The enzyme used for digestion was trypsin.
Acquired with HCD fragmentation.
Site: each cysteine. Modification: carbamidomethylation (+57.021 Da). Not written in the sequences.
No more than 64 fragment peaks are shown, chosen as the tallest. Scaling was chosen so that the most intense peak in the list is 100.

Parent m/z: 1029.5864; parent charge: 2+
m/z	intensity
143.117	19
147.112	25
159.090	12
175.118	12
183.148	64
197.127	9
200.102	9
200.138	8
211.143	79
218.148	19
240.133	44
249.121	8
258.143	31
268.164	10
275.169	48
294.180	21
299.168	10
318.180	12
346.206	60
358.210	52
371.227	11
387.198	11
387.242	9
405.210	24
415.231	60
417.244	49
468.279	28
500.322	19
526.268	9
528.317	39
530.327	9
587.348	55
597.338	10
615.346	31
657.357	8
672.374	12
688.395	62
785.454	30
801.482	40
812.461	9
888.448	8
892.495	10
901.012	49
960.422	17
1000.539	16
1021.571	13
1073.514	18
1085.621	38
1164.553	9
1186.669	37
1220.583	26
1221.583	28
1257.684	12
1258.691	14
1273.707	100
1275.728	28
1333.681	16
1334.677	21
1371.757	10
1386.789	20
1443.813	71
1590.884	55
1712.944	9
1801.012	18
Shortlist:
1. KEPLFGISTGNIITGLAAGAK [very high, 99%]
Modifications: none | Molecular formula: C93H156N24O28 | Precursor mass error: +3.0 ppm | Matched intensity: 78% | Neutral mass: 2057.158 Da | Stretches of unproven order: K1-E2, P3-L4, G10-I12
Peak annotations:
ion	m/z
y(1)	147.11
int PL-CO	183.15
int AAG	200.10
y(2)-H2O	200.14
int PL	211.14
y(2)	218.15
b(2)-H2O	240.13
b(2)	258.14
y(3)	275.17
int LFG	318.18
y(4)	346.21
int PLF	358.21
int FGIS	405.21
int PLFG	415.23
y(5)	417.24
b(4)	468.28
int PLFGI	528.32
y(6)	530.33
y(7)	587.35
b(5)-H2O	597.34
b(5)	615.35
b(6)	672.37
y(8)	688.40
b(7)	785.45
y(9)	801.48
b(16)-H2O++	812.46
b(18)++	892.50
y(19)++	901.01
y(12)	1085.62
y(13)	1186.67
b(12)	1257.68
b(12) iso1	1258.69
y(14)	1273.71
y(15)	1386.79
y(16)	1443.81
y(17)	1590.88
b(17)	1712.94
y(19)	1801.01